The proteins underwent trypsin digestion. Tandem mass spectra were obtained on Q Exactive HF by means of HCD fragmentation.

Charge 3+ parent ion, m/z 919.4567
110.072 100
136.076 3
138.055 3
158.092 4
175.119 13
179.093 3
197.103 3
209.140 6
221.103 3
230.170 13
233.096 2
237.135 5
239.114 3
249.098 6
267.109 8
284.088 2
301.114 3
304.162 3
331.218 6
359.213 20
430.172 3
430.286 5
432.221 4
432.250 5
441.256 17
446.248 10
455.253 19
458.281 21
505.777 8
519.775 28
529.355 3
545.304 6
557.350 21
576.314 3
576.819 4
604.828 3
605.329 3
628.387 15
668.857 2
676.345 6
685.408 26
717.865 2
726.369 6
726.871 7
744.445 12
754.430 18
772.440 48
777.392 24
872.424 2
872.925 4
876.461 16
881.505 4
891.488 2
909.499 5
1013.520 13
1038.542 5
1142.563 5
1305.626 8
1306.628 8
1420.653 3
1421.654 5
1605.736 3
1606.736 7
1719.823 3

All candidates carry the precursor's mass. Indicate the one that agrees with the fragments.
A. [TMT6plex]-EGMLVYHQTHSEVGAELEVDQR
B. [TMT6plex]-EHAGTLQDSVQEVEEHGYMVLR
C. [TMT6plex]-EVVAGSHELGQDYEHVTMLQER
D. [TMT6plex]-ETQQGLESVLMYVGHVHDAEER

Answer: C, [TMT6plex]-EVVAGSHELGQDYEHVTMLQER.

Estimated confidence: 0.99
Assigned peaks:
H immonium: 110.072
Y immonium: 136.076
y1-NH3+: 158.092
y1+: 175.119
internal HV-CO: 209.140
tag ion: 230.170
internal TM: 233.096
internal HV: 237.135
internal HE-CO: 239.114
internal HE-H2O: 249.098
internal HE: 267.109
internal GQD: 301.114
y2+: 304.162
a1+: 331.218
b1+: 359.213
internal YEH: 430.172
a2+: 430.286
y3+: 432.221
b7-H2O++: 446.248
b7++: 455.253
b2+: 458.281
b8++: 519.775
a3+: 529.355
y4+: 545.304
b3+: 557.350
b9++: 576.314
b9++ M+1: 576.819
b10++: 604.828
b10++ M+1: 605.329
b4+: 628.387
b11++: 668.857
y5+: 676.345
b5+: 685.408
b12++: 726.369
b12++ M+1: 726.871
a6+: 744.445
b6-H2O+: 754.430
b6+: 772.440
y6+: 777.392
b14++: 872.424
b14++ M+1: 872.925
y7+: 876.461
a7+: 881.505
b7-H2O+: 891.488
b7+: 909.499
y8+: 1013.520
b8+: 1038.542
y9+: 1142.563
y10+: 1305.626
y10+ M+1: 1306.628
y11+: 1420.653
y11+ M+1: 1421.654
y13+: 1605.736